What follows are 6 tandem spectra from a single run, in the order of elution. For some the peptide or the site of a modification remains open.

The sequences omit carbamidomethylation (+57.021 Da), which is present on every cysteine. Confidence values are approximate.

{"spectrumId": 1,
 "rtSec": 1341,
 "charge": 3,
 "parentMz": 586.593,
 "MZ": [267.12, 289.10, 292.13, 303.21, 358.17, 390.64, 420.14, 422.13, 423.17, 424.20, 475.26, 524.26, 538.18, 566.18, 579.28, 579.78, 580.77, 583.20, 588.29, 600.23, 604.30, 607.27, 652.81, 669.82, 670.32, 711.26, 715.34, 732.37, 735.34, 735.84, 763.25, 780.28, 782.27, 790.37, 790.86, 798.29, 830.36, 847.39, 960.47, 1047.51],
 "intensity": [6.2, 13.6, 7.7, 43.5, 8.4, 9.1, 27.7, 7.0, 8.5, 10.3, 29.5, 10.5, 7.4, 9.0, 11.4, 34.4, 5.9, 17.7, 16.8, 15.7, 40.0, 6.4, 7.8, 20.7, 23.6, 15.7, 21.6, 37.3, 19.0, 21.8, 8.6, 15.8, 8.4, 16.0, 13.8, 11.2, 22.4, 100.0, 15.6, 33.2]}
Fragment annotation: y4 475.26; y5 +E 604.30; y6 +Q 732.37; y7 +D 847.39; y7++ 424.20; y8 +I 960.47; y9 +S 1047.51; y9++ 524.26; y10++ +Q 588.29; y11++ +Y 669.82; y12++ +M 735.34; b2 +CQ 289.10; b3 +M 420.14; b4 +Y 583.20; b5 +Q 711.26; b6 +S 798.29; y6-NH3 715.34; y6-NH3++ 358.17; y7-NH3 830.36; y10-H2O++ 579.28; y10-NH3++ 579.78; y13-H2O++ 790.37; y13-NH3++ 790.86; b4-NH3 566.18; b6-H2O 780.28; int. YQ 292.13; int. QMY 423.17; y11++ iso1 670.32; y12++ iso1 735.84
Plausible peptides:
  CQMYQSIDQEGDK(fo)K 60%
  CQMYQSIDQEGDKK(fo) 5%
The site of the modification is ambiguous.

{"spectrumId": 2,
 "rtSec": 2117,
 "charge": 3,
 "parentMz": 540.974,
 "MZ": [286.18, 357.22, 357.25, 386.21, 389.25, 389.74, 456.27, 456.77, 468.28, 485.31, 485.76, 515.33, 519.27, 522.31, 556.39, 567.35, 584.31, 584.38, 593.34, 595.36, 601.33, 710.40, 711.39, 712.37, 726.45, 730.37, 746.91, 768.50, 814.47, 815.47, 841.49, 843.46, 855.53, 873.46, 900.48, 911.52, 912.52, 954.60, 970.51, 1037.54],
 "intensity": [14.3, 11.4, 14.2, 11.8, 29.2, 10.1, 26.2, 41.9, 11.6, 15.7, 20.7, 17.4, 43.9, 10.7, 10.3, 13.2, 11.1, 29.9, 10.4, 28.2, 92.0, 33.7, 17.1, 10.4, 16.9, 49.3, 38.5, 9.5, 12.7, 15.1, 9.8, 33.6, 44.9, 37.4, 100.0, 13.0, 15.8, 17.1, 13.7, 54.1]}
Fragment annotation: no ion series assigned
Plausible peptides: none found

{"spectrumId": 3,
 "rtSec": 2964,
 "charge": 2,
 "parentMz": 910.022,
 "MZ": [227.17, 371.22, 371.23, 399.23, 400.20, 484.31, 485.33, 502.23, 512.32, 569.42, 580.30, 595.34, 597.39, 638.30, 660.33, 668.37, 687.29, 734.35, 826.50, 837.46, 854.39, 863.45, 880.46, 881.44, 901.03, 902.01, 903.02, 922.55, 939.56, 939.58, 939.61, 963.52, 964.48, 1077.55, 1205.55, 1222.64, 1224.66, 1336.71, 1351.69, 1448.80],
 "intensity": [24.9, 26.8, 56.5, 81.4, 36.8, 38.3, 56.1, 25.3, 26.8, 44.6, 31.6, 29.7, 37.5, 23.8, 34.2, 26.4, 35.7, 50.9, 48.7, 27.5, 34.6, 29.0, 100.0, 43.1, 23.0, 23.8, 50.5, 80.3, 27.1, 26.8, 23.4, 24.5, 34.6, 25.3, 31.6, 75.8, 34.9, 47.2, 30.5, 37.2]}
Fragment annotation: y6 668.37; y8 +PD 880.46; y11 +TQI 1222.64; y13 +II 1448.80; b3 +LKE 371.23; b4 +I 484.31; b5 +I 597.39; b7 +TQ 826.50; b8 +I 939.58; b8-NH3 922.55
Plausible peptides:
  LKEIITQIPDAAEHIK 85%
Calculated monoisotopic mass: 1818.0251 Da
Protein match: Exocyst complex component 2 (XAT740_LOCUS2475, A0A813S6R1)
Termini: one end was not made by the enzyme
Stretches of unproven order: L1-E3, T6-Q7, P9-D10, A11-K16

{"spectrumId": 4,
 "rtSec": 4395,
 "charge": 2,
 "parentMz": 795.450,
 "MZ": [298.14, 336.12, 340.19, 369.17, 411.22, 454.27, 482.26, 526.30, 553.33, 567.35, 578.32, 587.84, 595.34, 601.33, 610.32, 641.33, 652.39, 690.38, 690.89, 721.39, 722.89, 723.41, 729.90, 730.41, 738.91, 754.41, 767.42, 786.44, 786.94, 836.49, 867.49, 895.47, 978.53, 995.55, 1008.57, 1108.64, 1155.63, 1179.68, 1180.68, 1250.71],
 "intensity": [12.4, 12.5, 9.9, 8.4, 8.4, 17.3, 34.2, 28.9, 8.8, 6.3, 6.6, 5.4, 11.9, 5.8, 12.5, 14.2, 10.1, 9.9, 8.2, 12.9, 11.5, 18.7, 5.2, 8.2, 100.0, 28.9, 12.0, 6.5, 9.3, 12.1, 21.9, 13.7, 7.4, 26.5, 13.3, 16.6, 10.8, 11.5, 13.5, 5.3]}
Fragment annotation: y4 526.30; y5 +D 641.33; y6 +L 754.41; y7 +I 867.49; y8 +Q 995.55; y9 +L 1108.64; y10 +A 1179.68; y11 +A 1250.71; y12++ +E 690.38; y13++ +P 738.91; b3 +IPE 340.19; b4 +A 411.22; b5 +A 482.26; b6 +L 595.34; b7 +Q 723.41; b8 +I 836.49; b11++ +LDH 601.33; y8-NH3 978.53; y13-H2O++ 729.90; a5 454.27; a6 567.35; prec-H2O++ 786.44; prec-NH3++ 786.94; int. PEA 298.14; int. PEAA 369.17; int. PEAALQ 610.32; y13-H2O++ iso1 730.41; y10 iso1 1180.68
Plausible peptides:
  IPEAALQILDHVE(me)K 85%
Calculated monoisotopic mass: 1588.8825 Da
Stretches of unproven order: V12-K14

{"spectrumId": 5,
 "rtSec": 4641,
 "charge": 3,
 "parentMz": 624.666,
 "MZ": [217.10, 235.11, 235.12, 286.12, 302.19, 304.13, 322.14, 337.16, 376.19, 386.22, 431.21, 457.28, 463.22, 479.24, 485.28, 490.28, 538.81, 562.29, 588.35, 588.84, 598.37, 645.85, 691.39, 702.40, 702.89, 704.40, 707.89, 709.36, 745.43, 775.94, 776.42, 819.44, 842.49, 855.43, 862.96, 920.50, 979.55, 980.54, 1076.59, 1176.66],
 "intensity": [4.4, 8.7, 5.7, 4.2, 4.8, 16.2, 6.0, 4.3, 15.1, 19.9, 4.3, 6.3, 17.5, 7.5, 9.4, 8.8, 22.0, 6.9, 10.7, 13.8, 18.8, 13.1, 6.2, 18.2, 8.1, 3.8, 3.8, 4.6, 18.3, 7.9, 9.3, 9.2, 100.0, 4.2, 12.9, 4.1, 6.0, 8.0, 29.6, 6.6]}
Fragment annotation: no ion series assigned
Plausible peptides: no confident match

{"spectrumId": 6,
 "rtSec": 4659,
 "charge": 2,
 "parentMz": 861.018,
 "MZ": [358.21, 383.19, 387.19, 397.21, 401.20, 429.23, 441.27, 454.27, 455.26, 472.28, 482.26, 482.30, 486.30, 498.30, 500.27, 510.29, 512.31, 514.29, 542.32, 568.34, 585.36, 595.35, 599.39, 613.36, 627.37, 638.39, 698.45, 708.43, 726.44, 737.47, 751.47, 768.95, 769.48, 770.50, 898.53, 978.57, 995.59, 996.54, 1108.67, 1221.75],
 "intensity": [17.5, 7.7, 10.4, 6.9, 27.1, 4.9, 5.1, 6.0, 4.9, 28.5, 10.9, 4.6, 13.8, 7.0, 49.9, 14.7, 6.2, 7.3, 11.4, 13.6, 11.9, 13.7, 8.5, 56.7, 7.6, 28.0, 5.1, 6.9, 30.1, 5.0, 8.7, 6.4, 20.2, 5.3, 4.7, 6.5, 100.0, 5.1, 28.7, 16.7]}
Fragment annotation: y3 +PNK 358.21; y4 +K 486.30; y5 +L 599.39; y8 +Q(deam)GL 898.53; y9 +P 995.59; y9++ 498.30; y10 +L 1108.67; y11 +L 1221.75; y14++ +TDV 768.95; b4 401.20; b5 +V 500.27; b6 +L 613.36; b7 +L 726.44; y9-NH3 978.57; b4-H2O 383.19; b5-H2O 482.26; b6-H2O 595.35; b7-H2O 708.43; a5 472.28; a6 585.36; a7 698.45; int. LPQ(deam)G 397.21; int. LTDV 429.23; int. DVLL 441.27; int. PQ(deam)GLL 510.29; int. PQ(deam)GLLK 638.39
Plausible peptides:
  ALTDVLLPQ(deam)GLLKPNK 90%
Calculated monoisotopic mass: 1720.0135 Da
Stretches of unproven order: A1-L2, T3-D4, Q9-L11, P14-K16

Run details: The analysed material came from Adineta vaga. Experimental condition: material: whole animal soluble protein extract. Digested with trypsin. MS used: timsTOF Pro.